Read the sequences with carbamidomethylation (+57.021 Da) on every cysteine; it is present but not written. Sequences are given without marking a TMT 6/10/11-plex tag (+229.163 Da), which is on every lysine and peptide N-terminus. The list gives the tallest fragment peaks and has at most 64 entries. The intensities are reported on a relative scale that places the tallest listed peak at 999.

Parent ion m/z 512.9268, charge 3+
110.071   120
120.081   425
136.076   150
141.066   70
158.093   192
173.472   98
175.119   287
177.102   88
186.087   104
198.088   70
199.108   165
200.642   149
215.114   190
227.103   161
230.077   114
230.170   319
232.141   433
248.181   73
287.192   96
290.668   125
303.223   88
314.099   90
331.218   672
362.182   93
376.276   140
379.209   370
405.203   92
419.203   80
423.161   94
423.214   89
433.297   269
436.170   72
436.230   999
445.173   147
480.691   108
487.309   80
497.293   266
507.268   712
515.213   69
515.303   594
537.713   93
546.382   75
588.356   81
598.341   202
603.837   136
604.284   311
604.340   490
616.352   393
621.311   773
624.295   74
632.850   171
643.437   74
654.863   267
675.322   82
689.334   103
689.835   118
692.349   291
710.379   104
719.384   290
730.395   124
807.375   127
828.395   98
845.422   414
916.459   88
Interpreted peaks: 175.119 [y1 +R] | 232.141 [y2 +G] | 379.209 [y3 +F] | 436.230 [y4 +G] | 507.268 [y5 +A] | 621.311 [y6 +N] | 692.349 [y7 +A] | 807.375 [y8 +D] | 331.218 [b1 +T] | 515.303 [b3 +PS] | 616.352 [b4 +T] | 730.395 [b5 +N] | 845.422 [b6 +D] | 916.459 [b7 +A] | 158.093 [y1-NH3] | 215.114 [y2-NH3] | 362.182 [y3-NH3] | 419.203 [y4-NH3] | 604.284 [y6-NH3] | 675.322 [y7-NH3] | 497.293 [b3-H2O] | 598.341 [b4-H2O] | 828.395 [b6-NH3] | 303.223 [a1] | 487.309 [a3] | 588.356 [a4] | 186.087 [internal AN] | 230.077 [internal ND] | 515.213 [internal PSTND] | 120.081 [imm(F)] | 230.170 [whole tag]
Possible identities:
1. TPSTNDANAGFGR (0.99)
PTMs: only the fixed ones
Molecular formula: C61[13C]4H102N19[15N]O23
Calculated monoisotopic mass: 1535.7531 Da
Matched intensity: 67%
Backbone bonds with an ion: 11 of 12
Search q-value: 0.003
Neutral mass: 1535.759 Da
Residues whose order the peaks leave open: P2-S3

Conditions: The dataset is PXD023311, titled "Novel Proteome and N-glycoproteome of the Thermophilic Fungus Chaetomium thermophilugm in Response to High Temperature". The material is from Thermochaetoides thermophila. Conditions of this sample: strain: CGMCC 3.17990; material: mycelium; medium: CCM medium; time: 3 days growth; temperature: 30, 50 and 55 °C mixed in one TMT set; fraction: 1. Proteins were digested with trypsin. Note that the data were acquired on Q Exactive Plus with HCD fragmentation.